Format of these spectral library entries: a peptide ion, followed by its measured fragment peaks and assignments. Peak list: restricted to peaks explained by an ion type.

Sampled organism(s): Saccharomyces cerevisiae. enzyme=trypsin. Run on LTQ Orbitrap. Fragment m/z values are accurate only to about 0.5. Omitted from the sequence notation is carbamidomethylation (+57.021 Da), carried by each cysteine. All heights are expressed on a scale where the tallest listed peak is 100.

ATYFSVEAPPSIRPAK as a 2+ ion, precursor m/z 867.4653
471.43	11	y4+
651.31	10	b6-H2O+
671.55	13	y6+
700.16	19	y13++
768.66	19	y7+
780.50	25	b7-H2O+
798.49	12	b7+
832.00	14	y15++
848.55	44	y8-NH3+
858.79	25	parent-H2O++
936.64	100	y9+
937.57	36	y9+ isotope
1047.76	10	y10-H2O+
1065.71	62	y10+
1066.72	20	y10+ isotope
1164.69	22	y11+
1251.83	26	y12+
Conf.: 0.99

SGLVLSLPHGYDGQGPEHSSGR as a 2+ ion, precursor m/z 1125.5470
406.26	2	y4+
539.21	8	b6-H2O+
543.33	9	y5+
557.33	2	b6+
652.49	5	b7-H2O+
769.58	4	y7+
791.21	15	y15++
826.35	11	y8+
847.50	3	y16++
886.59	4	b9-H2O+
890.93	4	y17++
904.58	5	b9+
937.52	2	y9-NH3+
947.77	10	y18++
993.46	5	y10-H2O+
997.08	3	y19++
1011.48	100	y10+
1012.60	26	y10+ isotope
1053.52	2	y20++
1108.61	9	y11-H2O+
1239.59	37	b12+
1240.73	11	b12+ isotope
1289.68	5	y12+
1328.71	2	y13-H2O+
1346.69	19	y13+
1347.72	8	y13+ isotope
1424.71	6	b14+
1425.81	2	b14+ isotope
1483.80	6	y14+
1562.81	14	y15-H2O+
1563.83	6	y15-H2O+ isotope
1580.70	76	y15+
1581.74	39	y15+ isotope
1693.85	3	y16+
1707.86	4	b17+
1708.81	2	b17+ isotope
1781.06	8	y17+
1844.84	3	b18+
1845.91	2	b18+ isotope
Conf.: 0.99